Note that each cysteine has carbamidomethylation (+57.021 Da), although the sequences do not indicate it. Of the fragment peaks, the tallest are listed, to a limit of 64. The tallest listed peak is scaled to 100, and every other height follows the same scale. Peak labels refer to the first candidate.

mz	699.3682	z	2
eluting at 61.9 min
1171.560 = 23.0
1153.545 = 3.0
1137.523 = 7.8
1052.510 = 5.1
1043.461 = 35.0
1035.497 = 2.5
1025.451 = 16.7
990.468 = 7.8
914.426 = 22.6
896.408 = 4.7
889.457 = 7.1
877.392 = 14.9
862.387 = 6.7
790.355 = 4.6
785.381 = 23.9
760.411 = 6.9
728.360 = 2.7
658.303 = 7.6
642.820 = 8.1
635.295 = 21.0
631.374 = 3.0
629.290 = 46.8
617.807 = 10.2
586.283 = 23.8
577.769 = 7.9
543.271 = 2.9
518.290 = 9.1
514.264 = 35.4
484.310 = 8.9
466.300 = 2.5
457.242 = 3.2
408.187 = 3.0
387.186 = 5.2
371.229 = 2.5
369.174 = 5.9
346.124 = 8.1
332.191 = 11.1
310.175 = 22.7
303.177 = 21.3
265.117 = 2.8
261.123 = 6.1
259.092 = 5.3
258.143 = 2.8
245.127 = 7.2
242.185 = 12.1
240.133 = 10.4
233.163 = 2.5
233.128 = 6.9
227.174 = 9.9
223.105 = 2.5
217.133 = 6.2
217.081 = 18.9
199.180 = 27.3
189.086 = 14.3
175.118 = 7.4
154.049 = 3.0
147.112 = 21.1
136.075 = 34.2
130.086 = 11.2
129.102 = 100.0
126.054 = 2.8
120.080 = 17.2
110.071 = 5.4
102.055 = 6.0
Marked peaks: 102.055 is immonium E, 120.080 is immonium F, 129.102 is y1-H2O, 130.086 is y1-NH3, 136.075 is immonium Y, 147.112 is y1, 199.180 is a2, 227.174 is b2, 240.133 is int KE-H2O, 242.185 is int LK, 258.143 is int KE, 259.092 is int EE, 310.175 is y2, 369.174 is int KEE-H2O, 371.229 is int LKE, 387.186 is int KEE, 457.242 is y3, 466.300 is b4-H2O, 484.310 is b4, 514.264 is y4, 577.769 is y10-NH3++, 586.283 is y10++, 617.807 is b11-NH3++, 629.290 is y5, 642.820 is y11++, 728.360 is y6, 785.381 is y7, 896.408 is y8-H2O, 914.426 is y8, 1025.451 is y9-H2O, 1043.461 is y9, 1153.545 is y10-H2O, 1171.560 is y10
Likeliest peptide: ILKEEGVN[+0.9840]GFYK
Confidence in the match: secure
Mass error: -1.4 ppm
Intensity explained: 71%
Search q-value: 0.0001
Residues the ladder does not order: none

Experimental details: Organism: Mytilus edulis. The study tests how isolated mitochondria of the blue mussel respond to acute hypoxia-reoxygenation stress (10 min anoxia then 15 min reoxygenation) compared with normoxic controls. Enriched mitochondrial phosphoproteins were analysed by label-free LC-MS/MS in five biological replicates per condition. Sample conditions: material: digestive gland mitochondria; extract: phosphoprotein enrichment; treatment: normoxic control. Peptides were produced with trypsin as the protease. The experiment used Q Exactive as its mass spectrometer.